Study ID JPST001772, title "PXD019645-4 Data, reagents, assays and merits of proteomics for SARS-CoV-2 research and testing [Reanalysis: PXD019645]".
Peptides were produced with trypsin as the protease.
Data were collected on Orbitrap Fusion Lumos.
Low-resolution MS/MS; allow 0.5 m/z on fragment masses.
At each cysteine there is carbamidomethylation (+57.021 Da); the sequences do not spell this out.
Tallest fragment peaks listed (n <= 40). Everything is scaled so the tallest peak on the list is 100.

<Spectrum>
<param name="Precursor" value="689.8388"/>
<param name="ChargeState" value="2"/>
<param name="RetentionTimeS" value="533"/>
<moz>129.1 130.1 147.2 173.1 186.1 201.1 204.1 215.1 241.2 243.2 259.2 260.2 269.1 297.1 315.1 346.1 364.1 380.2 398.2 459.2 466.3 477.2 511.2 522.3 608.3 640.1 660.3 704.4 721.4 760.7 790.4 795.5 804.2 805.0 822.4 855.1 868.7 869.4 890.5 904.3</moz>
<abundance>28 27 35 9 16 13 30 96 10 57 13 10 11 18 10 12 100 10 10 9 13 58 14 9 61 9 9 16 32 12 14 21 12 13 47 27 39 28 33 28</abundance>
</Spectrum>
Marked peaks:
* 147.2 = y1
* 204.1 = y2
* 364.1 = y3
* 477.2 = y4
* 608.3 = y5
* 721.4 = y6
* 822.4 = y7
* 243.2 = b2
* 129.1 = y1-H2O
* 186.1 = y2-H2O
* 346.1 = y3-H2O
* 459.2 = y4-H2O
* 215.1 = a2
Likeliest peptide: IEEGQTLMICGK
Reliability: confident
Modified residues: only the fixed ones | Formula: C57H99N15O20S2 | Calculated monoisotopic mass: 1377.6632 Da | Error: -0.1 ppm | Matched intensity: 57% | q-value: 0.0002 | Measured neutral mass: 1377.663 Da